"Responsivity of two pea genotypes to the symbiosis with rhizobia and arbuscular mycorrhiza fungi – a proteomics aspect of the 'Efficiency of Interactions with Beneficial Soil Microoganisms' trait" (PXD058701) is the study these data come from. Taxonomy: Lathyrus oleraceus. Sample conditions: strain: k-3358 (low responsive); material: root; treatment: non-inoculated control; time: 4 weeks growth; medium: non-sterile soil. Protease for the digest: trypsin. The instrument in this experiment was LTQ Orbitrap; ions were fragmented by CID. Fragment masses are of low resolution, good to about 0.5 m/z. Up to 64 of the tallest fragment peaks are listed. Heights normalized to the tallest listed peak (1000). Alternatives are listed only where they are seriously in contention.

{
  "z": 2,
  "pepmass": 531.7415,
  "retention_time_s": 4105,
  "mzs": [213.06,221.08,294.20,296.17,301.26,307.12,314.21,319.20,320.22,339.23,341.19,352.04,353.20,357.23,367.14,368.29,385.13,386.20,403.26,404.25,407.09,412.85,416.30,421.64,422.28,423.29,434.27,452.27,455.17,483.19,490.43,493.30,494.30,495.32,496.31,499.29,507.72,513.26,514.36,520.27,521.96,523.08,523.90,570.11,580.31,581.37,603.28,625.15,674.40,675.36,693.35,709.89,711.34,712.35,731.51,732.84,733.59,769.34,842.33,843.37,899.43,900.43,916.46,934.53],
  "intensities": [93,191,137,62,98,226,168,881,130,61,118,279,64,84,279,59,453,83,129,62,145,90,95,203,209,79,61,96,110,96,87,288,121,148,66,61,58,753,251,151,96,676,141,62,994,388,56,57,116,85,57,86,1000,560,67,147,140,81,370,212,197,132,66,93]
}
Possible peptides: {"YGMMSAQFK": "99%"}
PTMs: none
Elemental formula: C47H71N11O13S2
Calculated monoisotopic mass: 1061.4674 Da
Precursor mass error: +1.0 ppm
Bond coverage: 8 of 8
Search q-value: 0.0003
Measured neutral mass: 1061.468 Da
Order not fixed by the main ion series: none
Explained peaks: 221.08: b2+ | 294.20: y2+ | 352.04: b3+ | 353.20: b3+ iso1 | 422.28: y3+ | 423.29: y3+ iso1 | 455.17: a4+ | 483.19: b4+ | 493.30: y4+ | 494.30: y4+ iso1 | 523.08: precursor-H2O++ | 570.11: b5+ | 580.31: y5+ | 581.37: y5+ iso1 | 693.35: y6-H2O+ | 711.34: y6+ | 712.35: y6+ iso1 | 769.34: b7+ | 842.33: y7+ | 843.37: y7+ iso1 | 899.43: y8+ | 900.43: y8+ iso1 | 916.46: b8+